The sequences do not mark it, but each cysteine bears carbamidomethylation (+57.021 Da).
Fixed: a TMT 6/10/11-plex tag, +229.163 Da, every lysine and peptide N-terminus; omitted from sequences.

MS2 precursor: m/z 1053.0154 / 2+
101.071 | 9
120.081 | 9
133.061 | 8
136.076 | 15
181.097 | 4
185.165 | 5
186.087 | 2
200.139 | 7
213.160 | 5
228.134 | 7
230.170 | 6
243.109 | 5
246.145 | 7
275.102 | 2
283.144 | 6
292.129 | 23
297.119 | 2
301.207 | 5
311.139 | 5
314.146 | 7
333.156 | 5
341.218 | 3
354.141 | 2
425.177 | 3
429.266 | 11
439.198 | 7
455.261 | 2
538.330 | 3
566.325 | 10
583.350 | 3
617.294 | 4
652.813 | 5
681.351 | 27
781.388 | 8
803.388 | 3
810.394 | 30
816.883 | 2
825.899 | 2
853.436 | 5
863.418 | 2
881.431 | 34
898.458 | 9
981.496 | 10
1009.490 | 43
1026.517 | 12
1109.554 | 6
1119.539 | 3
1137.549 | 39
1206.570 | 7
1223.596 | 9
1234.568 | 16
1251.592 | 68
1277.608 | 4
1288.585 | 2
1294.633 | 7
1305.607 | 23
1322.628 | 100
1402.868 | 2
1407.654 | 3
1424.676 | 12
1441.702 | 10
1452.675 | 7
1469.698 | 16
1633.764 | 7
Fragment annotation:
b10	1322.628
b9	1251.592
b7	1009.490
b8	1137.549
b6	881.431
b5	810.394
b4	681.351
internal YQ	292.129
b10-NH3	1305.607
b9-NH3	1234.568
b11	1469.698
immonium Y	136.076
y12	1424.676
b2	429.266
b3	566.325
a11	1441.702
a7	981.496
immonium Q	101.071
immonium F	120.081
a9	1223.596
y1	133.061
y2-H2O	228.134
b11-NH3	1452.675
internal QNA	314.146
a10	1294.633
internal FYQ	439.198
y2	246.145
internal FY-CO	283.144
a8	1109.554
cleaved tag	230.170
internal FY	311.139
internal NAF	333.156
internal VL-CO	185.165
internal QN	243.109
a6	853.436
b1	301.207
b10-H2O++	652.813
internal VL	213.160
b9-H2O++	617.294
b8-H2O	1119.539
a3	538.330
y12-NH3	1407.654
internal QVL	341.218
internal NA	186.087
b12++	816.883
y4-H2O	455.261
b6-H2O	863.418
ID: AQHDEAQQNAFYQVLN
Confidence in the match: confident
Could also be: none found
Elemental formula: C89[13C]4H138N25[15N]O30
Calculated monoisotopic mass: 2104.0177 Da
Intensity explained: 89%
Measured neutral mass: 2104.016 Da
Order taken from the database: Q13-V14

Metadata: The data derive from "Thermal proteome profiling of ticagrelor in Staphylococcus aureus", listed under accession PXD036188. The sample comes from Staphylococcus aureus. The proteins were cleaved with trypsin. Instrument | Q Exactive.